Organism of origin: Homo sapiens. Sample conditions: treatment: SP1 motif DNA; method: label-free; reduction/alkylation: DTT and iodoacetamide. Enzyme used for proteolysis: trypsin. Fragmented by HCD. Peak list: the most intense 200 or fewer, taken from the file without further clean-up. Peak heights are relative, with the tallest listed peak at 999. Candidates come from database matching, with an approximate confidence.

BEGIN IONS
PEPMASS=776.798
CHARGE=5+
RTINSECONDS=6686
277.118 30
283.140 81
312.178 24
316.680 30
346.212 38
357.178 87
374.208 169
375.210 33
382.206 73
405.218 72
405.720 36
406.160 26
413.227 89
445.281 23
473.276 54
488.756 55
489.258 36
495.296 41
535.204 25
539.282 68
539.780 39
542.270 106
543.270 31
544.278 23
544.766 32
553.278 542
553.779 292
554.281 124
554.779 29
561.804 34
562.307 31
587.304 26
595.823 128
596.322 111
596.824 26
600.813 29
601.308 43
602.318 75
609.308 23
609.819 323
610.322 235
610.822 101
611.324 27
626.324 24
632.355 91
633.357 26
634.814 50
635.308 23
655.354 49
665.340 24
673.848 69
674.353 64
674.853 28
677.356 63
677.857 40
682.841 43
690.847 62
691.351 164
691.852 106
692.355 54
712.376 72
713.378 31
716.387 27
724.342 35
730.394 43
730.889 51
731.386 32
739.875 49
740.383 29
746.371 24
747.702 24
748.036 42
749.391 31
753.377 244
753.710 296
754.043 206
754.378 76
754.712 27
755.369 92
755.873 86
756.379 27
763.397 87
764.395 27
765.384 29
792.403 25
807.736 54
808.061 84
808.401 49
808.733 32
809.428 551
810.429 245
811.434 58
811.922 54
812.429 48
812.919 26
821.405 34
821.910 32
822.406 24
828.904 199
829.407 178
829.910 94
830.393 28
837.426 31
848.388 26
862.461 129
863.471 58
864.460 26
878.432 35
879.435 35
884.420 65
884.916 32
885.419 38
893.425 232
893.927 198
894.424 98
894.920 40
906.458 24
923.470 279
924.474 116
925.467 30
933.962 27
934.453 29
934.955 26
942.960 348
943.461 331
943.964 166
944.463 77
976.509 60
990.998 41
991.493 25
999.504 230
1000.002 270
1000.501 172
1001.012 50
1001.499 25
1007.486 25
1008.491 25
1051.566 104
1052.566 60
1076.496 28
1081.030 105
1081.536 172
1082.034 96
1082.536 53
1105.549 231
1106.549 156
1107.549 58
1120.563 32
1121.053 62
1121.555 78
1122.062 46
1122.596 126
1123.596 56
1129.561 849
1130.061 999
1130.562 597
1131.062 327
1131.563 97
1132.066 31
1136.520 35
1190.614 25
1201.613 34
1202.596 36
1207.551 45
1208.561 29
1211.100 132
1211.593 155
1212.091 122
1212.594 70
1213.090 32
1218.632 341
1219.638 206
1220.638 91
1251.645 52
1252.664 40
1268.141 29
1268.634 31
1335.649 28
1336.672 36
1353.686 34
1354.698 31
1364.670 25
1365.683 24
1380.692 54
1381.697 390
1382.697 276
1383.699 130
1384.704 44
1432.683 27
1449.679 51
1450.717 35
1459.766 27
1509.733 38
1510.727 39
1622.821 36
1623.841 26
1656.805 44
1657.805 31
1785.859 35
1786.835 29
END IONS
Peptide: LQPGQVLHMVNELYPYIVEFEEEAKNPGLETHR
Match probability: 98%
Runners-up: n/a
PTMs: none
Explained intensity: 63%
Source protein: Aprataxin (APTX, Q7Z2E3)
Precursor neutral mass: 3878.954 Da
Peaks accounted for: 312.178 y2, 413.227 y3, 542.270 y4, 655.354 y5, 712.376 y6, 809.428 y7, 405.218 y7^2, 923.470 y8, 1051.566 y9, 1122.596 y10, 561.804 y10^2, 1251.645 y11, 626.324 y11^2, 1380.692 y12, 690.847 y12^2, 1509.733 y13, 755.369 y13^2, 1656.805 y14, 828.904 y14^2, 1785.859 y15, 893.425 y15^2, 942.960 y16^2, 999.504 y17^2, 1081.030 y18^2, 1129.561 y19^2, 753.377 y19^3, 1211.100 y20^2, 807.736 y20^3, 673.848 b12^2, 1459.766 b13, 730.394 b13^2, 811.922 b14^2, 792.403 y7-NH3, 746.371 y13-H2O^2, 884.420 y15-H2O^2, 933.962 y16-H2O^2, 990.998 y17-NH3^2, 1120.563 y19-H2O^2, 1121.053 y19-NH3^2, 600.813 b11-NH3^2, 665.340 b12-NH3^2, 277.118 int(EF), 283.140 int(QPG), 357.178 int(NEL), 374.208 int(LYP), 406.160 int(EFE), 473.276 int(PYIV), 495.296 int(PGQVL), 535.204 int(EFEE), 602.318 int(PYIVE), 632.355 int(PGQVLH), 749.391 int(PYIVEF), 375.210 int(LYP) M+1, 405.720 y7^2 M+1, 543.270 y4 M+1, 544.278 y4 M+2, 562.307 y10^2 M+1, 633.357 int(PGQVLH) M+1, 674.353 b12^2 M+1, 674.853 b12^2 M+2, 713.378 y6 M+1, 730.889 b13^2 M+1, 731.386 b13^2 M+2, 753.710 y19^3 M+1, 754.043 y19^3 M+2, 754.378 y19^3 M+3, 755.873 y13^2 M+1, 756.379 y13^2 M+2, 810.429 y7 M+1, 811.434 y7 M+2, 812.429 b14^2 M+1, 829.407 y14^2 M+1, 829.910 y14^2 M+2, 884.916 y15-H2O^2 M+1, 885.419 y15-H2O^2 M+2, 893.927 y15^2 M+1, 894.424 y15^2 M+2, 894.920 y15^2 M+3, 924.474 y8 M+1, 943.461 y16^2 M+1, 943.964 y16^2 M+2, 944.463 y16^2 M+3, 991.493 y17-NH3^2 M+1, 1000.002 y17^2 M+1, 1000.501 y17^2 M+2, 1001.012 y17^2 M+3, 1052.566 y9 M+1, 1081.536 y18^2 M+1, 1082.034 y18^2 M+2, 1082.536 y18^2 M+3, 1121.555 y19-NH3^2 M+1, 1122.062 y19-NH3^2 M+2, 1123.596 y10 M+1, 1130.061 y19^2 M+1, 1130.562 y19^2 M+2, 1131.062 y19^2 M+3, 1211.593 y20^2 M+1, 1212.091 y20^2 M+2, 1212.594 y20^2 M+3, 1510.727 y13 M+1, 1657.805 y14 M+1